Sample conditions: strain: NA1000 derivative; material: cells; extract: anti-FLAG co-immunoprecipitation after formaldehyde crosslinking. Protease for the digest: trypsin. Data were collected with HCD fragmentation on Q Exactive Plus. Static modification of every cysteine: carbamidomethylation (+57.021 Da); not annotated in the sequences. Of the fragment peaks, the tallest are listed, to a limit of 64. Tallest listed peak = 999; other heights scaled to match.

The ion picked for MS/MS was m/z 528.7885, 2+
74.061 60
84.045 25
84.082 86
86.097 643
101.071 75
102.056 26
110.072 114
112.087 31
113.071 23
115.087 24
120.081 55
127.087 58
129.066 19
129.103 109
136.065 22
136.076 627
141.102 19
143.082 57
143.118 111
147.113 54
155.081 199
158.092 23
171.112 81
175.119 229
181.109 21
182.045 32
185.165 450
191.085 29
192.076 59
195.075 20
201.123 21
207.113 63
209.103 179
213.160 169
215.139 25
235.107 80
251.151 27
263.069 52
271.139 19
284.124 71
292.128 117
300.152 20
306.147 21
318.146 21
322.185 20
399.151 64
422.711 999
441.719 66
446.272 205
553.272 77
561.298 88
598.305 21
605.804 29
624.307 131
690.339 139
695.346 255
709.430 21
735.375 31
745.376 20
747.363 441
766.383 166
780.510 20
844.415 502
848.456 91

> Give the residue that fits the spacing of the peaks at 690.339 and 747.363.
The spacing of 57.024 matches glycine (G), whose residue mass is 57.021.

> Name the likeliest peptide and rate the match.
IVPGEDGTLR (0.99)

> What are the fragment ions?
immonium T 74.061
immonium E-H2O 84.045
immonium L/I 86.097
immonium E 102.056
immonium R-NH3 112.087
internal PG-CO 127.087
internal PG 155.081
y1-NH3+ 158.092
y1+ 175.119
a2+ 185.165
b2+ 213.160
internal TL 215.139
internal PGE 284.124
internal PGED 399.151
y8++ 422.711
y4+ 446.272
y5+ 561.298
y6+ 690.339
y7+ 747.363
y8+ 844.415
Likely also present: GAYAAAYNTR (2+, m/z 529.26): b2+ 129.066, b3+ 292.128, y4+ 553.272, y5+ 624.307, y6+ 695.346, y7+ 766.383